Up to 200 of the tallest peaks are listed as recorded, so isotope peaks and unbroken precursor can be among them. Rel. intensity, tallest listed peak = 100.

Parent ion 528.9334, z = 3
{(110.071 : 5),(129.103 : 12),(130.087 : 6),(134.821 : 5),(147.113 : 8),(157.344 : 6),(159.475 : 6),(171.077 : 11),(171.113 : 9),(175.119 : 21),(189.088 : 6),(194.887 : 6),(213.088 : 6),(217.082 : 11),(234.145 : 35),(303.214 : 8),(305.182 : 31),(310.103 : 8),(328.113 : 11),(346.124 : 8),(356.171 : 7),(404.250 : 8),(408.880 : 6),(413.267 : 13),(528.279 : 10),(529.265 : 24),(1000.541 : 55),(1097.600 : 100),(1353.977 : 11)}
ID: [+42.0106]-STDAAPPVEDKEKR
Confidence: 90%
Alternative assignments: n/a
Mods: acetylation on the N-terminus | Molecular formula: C66H109N19O26 | Intensity explained: 50% | Neutral mass: 1583.778 Da | Order taken from the database: S1-D3, P7-E12
Peak annotations:
175.119: y1+ +R
303.214: y2+ +K
1000.541: y8+
1097.600: y9+ +P
346.124: b3+ +[+42.0106]-STD
213.088: b2-H2O+
328.113: b3-H2O+
189.088: int(TD-CO)
217.082: int(TD)

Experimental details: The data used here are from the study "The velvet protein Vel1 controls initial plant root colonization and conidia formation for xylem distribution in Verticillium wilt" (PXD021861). The sample was obtained from Verticillium dahliae JR2. Recorded for this sample: strain: JR2; material: mycelium; medium: potato dextrose medium; time: 72 h growth; extract: GFP-Trap affinity pull-down. Cleavage enzyme: trypsin. MS/MS acquired on Q Exactive HF. Charge deconvolution was applied to those fragments whose charge was readable.